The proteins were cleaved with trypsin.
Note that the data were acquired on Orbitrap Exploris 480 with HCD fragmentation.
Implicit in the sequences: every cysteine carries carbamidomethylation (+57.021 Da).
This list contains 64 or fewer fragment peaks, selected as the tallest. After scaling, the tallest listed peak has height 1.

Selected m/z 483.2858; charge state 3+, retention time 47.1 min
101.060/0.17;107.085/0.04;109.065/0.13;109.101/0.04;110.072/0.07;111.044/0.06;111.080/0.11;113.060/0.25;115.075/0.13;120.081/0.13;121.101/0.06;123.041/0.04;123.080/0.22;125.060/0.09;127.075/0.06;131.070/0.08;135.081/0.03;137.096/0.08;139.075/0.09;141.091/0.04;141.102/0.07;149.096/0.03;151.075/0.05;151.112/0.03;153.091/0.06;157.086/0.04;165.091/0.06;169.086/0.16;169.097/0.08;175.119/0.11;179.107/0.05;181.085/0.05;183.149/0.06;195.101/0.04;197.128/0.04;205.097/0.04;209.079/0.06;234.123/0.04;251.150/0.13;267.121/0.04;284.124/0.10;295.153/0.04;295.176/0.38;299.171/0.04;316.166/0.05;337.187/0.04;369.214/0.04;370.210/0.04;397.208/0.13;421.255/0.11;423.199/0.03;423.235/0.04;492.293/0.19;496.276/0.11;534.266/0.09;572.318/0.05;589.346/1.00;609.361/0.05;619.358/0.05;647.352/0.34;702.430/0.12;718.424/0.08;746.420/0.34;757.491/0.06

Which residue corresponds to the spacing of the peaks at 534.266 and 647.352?
Taking the difference yields 113.086, in agreement with leucine or isoleucine (L/I), residue mass 113.084.

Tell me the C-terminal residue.
Arginine (R)

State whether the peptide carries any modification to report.
Modifications to report: none.

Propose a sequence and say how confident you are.
LHPADLVLPAFVR
Posterior probability: 0.99

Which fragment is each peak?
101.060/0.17 [?];107.085/0.04 [?];109.065/0.13 [?];109.101/0.04 [?];110.072/0.07 [immonium H];111.044/0.06 [?];111.080/0.11 [?];113.060/0.25 [?];115.075/0.13 [?];120.081/0.13 [immonium F];121.101/0.06 [?];123.041/0.04 [?];123.080/0.22 [?];125.060/0.09 [?];127.075/0.06 [?];131.070/0.08 [?];135.081/0.03 [?];137.096/0.08 [?];139.075/0.09 [?];141.091/0.04 [?];141.102/0.07 [int(PA-CO)];149.096/0.03 [?];151.075/0.05 [?];151.112/0.03 [?];153.091/0.06 [?];157.086/0.04 [?];165.091/0.06 [?];169.086/0.16 [?];169.097/0.08 [int(PA)];175.119/0.11 [y1];179.107/0.05 [?];181.085/0.05 [?];183.149/0.06 [?];195.101/0.04 [?];197.128/0.04 [?];205.097/0.04 [?];209.079/0.06 [?];234.123/0.04 [?];251.150/0.13 [b2];267.121/0.04 [?];284.124/0.10 [int(PAD)];295.153/0.04 [?];295.176/0.38 [y5++];299.171/0.04 [?];316.166/0.05 [int(PAF)];337.187/0.04 [?];369.214/0.04 [?];370.210/0.04 [?];397.208/0.13 [int(PADL)];421.255/0.11 [y3];423.199/0.03 [?];423.235/0.04 [?];492.293/0.19 [y4];496.276/0.11 [int(PADLV)];534.266/0.09 [b5];572.318/0.05 [y5-NH3];589.346/1.00 [y5];609.361/0.05 [int(PADLVL)];619.358/0.05 [a6];647.352/0.34 [b6];702.430/0.12 [y6];718.424/0.08 [a7];746.420/0.34 [b7];757.491/0.06 [?]

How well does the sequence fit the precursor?
The error is +0.6 ppm relative to the theoretical m/z of 483.2855.

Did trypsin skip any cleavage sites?
It has none.